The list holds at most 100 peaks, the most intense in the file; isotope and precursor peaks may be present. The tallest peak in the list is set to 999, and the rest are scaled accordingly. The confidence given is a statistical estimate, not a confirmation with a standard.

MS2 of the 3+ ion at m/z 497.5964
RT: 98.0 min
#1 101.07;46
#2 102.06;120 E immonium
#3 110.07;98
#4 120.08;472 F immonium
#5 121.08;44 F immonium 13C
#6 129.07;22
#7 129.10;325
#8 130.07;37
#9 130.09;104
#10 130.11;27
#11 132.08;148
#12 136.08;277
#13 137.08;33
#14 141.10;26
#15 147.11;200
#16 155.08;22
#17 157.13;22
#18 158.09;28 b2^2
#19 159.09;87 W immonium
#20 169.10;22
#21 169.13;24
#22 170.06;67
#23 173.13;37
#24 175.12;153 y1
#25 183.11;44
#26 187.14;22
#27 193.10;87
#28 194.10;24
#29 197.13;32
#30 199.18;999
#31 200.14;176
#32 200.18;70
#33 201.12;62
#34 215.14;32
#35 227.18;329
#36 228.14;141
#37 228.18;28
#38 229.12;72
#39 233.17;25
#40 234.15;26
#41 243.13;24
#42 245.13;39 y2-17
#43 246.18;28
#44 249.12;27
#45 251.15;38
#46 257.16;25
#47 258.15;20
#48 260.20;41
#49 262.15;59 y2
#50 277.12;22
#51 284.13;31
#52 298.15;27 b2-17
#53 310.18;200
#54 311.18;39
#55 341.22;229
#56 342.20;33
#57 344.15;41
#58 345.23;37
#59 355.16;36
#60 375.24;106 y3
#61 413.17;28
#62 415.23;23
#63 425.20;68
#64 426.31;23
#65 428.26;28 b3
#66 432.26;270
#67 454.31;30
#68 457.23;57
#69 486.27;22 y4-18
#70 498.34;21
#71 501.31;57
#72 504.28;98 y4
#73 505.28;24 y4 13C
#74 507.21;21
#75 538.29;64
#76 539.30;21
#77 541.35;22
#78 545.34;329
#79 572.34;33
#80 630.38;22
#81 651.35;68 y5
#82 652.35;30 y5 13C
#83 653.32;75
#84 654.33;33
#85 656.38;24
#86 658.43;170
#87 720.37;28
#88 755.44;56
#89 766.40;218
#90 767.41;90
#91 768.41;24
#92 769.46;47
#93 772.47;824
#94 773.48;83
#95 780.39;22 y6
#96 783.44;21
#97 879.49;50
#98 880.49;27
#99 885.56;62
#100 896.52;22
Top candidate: WKLPGEEFEISR 0.90
Precursor error: +7.3 ppm | Protein: Flavohemoprotein (YHB1, Q59MV9) | Organism: Candida albicans | Stretches of unproven order: W1-K2, P4-E6
Likely also present: LLLDIDYK/2 at m/z 496.79, with y1 147.11, b2 227.18, y2 310.18, y3 425.20, y4 538.29, y5 653.32, y6 766.40, y7 879.49

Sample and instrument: Species sampled: Candida albicans. Sample conditions: material: isolated mitochondria; extract: FASP trypsin digest. The protein sample was treated with trypsin for digestion. Acquisition details: instrument LTQ Orbitrap Elite, fragmentation HCD.